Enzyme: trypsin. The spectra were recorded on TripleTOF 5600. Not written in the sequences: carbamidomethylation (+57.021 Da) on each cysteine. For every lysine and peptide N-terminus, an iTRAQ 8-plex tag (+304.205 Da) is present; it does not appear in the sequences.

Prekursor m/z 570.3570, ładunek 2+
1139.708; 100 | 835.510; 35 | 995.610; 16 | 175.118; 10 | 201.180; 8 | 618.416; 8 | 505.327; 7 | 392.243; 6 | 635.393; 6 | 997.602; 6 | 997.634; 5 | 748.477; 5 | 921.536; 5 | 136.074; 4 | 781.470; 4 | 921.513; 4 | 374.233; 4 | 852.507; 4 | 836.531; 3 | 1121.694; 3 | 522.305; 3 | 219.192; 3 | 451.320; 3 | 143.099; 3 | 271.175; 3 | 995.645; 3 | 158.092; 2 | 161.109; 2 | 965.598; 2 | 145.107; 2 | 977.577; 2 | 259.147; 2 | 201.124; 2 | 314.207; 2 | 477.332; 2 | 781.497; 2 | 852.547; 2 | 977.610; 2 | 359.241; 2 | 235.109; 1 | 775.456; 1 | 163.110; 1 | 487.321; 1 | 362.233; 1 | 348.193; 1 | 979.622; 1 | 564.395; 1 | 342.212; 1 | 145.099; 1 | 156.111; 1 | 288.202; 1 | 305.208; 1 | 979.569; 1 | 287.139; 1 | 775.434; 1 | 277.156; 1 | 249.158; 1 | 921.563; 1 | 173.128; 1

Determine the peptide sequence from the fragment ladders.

The precursor is at m/z 570.3570, its charge is 2+, and its neutral mass is 1138.699 Da.

Starting from water plus a proton (19.018), the y series reads from the C-terminus:
y1 175.118: +156.100 = R
y2 288.202: +113.084 = L/I
y3 359.241: +71.039 = A
y4 522.305: +163.064 = Y
y5 635.393: +113.088 = L/I
y6 748.477: +113.084 = L/I
Final y -> MH+: 391.23 = S with the terminal +304.21

b series from the N-terminal end, starting value H+ (1.007):
b1 392.243: +391.236 = S with the terminal +304.21
b2 505.327: +113.084 = L/I
b3 618.416: +113.089 = L/I
b4 781.470: +163.054 = Y
b5 852.507: +71.037 = A
b6 965.598: +113.091 = L/I
Beyond the last b ion, up to the whole peptide (MH+, less water): 156.10 = R

Result: SIIYALR, 1138.702 Da (calculated). The ladders do not distinguish L from I.

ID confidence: almost certain, 98%
Peak labels: 136.074 imm Y, 158.092 y(1)-NH3+, 175.118 y(1)+, 271.175 y(2)-NH3+, 288.202 y(2)+, 342.212 y(3)-NH3+, 348.193 internal IYA, 359.241 y(3)+, 392.243 b(1)+, 477.332 a(2)+, 487.321 b(2)-H2O+, 505.327 b(2)+, 522.305 y(4)+, 618.416 b(3)+, 635.393 y(5)+, 748.477 y(6)+, 781.470 b(4)+, 852.507 b(5)+, 965.598 b(6)+, 1139.708 p+